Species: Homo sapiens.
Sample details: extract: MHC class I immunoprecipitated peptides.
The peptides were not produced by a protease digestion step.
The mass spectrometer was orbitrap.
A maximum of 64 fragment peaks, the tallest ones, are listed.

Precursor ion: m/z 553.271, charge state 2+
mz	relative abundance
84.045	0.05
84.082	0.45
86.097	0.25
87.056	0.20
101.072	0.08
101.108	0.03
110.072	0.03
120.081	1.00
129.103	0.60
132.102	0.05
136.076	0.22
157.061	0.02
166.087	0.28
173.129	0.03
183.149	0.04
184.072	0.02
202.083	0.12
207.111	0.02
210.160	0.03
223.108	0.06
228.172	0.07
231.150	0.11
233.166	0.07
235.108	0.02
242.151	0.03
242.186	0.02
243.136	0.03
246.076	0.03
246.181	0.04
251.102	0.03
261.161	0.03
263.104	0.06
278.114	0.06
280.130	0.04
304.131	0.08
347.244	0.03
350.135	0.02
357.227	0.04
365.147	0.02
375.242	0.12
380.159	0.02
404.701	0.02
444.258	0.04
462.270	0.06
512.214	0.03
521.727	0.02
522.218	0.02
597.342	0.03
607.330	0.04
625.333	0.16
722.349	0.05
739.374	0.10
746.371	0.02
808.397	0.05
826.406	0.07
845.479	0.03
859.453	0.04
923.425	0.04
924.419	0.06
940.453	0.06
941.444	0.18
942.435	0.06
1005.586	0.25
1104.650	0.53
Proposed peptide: KVFSYNSNF (prob. 99%)
Molecular formula: C52H72N12O15
Calculated mass: 1104.5240 Da
Intensity explained: 57%
Cleavages seen: 7 of 8
Stretches of unproven order: K1-V2
Identified fragments: 84.082 is K-NH3 immonium, 87.056 is N immonium, 101.108 is a(1), 120.081 is F immonium, 136.076 is Y immonium, 166.087 is y(1), 184.072 is int(NS-H2O), 202.083 is int(NS), 207.111 is int(FS-CO), 210.160 is b(2)-H2O, 223.108 is int(SY-CO), 228.172 is b(2), 235.108 is int(FS), 251.102 is int(SY), 263.104 is y(2)-NH3, 278.114 is int(YN), 280.130 is y(2), 347.244 is a(3), 350.135 is y(3)-NH3, 357.227 is b(3)-H2O, 365.147 is int(SYN), 375.242 is b(3), 404.701 is b(7)-H2O^2, 444.258 is b(4)-H2O, 462.270 is b(4), 512.214 is int(FSYN), 597.342 is a(5), 607.330 is b(5)-H2O, 625.333 is b(5), 722.349 is b(6)-NH3, 739.374 is b(6), 808.397 is b(7)-H2O, 826.406 is b(7), 923.425 is b(8)-NH3, 940.453 is b(8)